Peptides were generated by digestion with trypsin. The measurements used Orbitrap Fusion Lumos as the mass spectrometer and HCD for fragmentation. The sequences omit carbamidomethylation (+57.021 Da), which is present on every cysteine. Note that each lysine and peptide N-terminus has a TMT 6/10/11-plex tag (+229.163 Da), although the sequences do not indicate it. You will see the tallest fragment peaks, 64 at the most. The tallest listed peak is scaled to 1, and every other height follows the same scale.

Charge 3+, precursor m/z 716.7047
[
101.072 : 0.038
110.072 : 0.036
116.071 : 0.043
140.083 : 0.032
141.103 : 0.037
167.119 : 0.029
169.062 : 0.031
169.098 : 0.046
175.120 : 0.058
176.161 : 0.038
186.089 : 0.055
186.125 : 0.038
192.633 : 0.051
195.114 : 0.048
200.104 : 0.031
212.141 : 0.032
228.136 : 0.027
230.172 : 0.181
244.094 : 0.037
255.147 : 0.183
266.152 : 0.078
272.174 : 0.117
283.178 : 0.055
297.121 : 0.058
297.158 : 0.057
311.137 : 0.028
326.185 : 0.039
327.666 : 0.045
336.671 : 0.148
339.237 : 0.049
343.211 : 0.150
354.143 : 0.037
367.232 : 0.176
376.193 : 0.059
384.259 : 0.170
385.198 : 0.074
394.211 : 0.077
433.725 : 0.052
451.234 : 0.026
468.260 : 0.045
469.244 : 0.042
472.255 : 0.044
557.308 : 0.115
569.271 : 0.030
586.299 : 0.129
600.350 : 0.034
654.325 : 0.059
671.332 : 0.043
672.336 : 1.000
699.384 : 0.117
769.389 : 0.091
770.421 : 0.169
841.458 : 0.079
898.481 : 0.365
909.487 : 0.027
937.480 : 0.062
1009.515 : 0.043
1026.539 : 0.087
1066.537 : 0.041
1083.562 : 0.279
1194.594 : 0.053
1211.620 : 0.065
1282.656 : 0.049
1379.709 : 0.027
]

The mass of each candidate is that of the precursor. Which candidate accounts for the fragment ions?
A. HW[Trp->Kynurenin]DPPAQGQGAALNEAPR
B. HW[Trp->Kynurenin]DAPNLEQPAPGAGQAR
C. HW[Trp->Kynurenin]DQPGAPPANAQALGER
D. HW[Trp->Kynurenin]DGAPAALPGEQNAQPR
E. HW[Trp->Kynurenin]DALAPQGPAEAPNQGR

Candidate A. Matched b and y ions per candidate: 24 for A, 5 for B, 6 for C, 6 for D and 5 for E.

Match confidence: 90%
Peak annotations: 672.336 -> b3 | 898.481 -> y9 | 1083.562 -> y11 | 255.147 -> y2-NH3 | 230.172 -> tag ion | 367.232 -> b1 | 770.421 -> y7 | 343.211 -> y3 | 336.671 -> b3^2 | 586.299 -> y5 | 699.384 -> y6 | 272.174 -> y2 | 557.308 -> b2 | 769.389 -> b4 | 1026.539 -> y10 | 841.458 -> y8 | 266.152 -> int(PPA) | 394.211 -> int(PPAQ) | 385.198 -> b4^2 | 1211.620 -> y12 | 937.480 -> b6 | 654.325 -> b10^2 | 376.193 -> b4-H2O^2 | 175.120 -> y1 | 297.158 -> int(PAQ) | 186.089 -> int(QG) | 1194.594 -> y12-NH3 | 433.725 -> b5^2 | 339.237 -> a1 | 1282.656 -> y13 | 195.114 -> int(PP) | 169.098 -> int(PA) | 327.666 -> b3-H2O^2 | 472.255 -> y4 | 1009.515 -> y10-NH3 | 469.244 -> b6^2 | 1066.537 -> y11-NH3 | 326.185 -> y3-NH3 | 101.072 -> immonium Q | 141.103 -> int(PA-CO) | 244.094 -> int(NE) | 110.072 -> immonium H | 200.104 -> int(AQ) | 569.271 -> y5-NH3 | 167.119 -> int(PP-CO) | 909.487 -> a6 | 228.136 -> int(LN) | 1379.709 -> y14 | 451.234 -> int(PPAQG)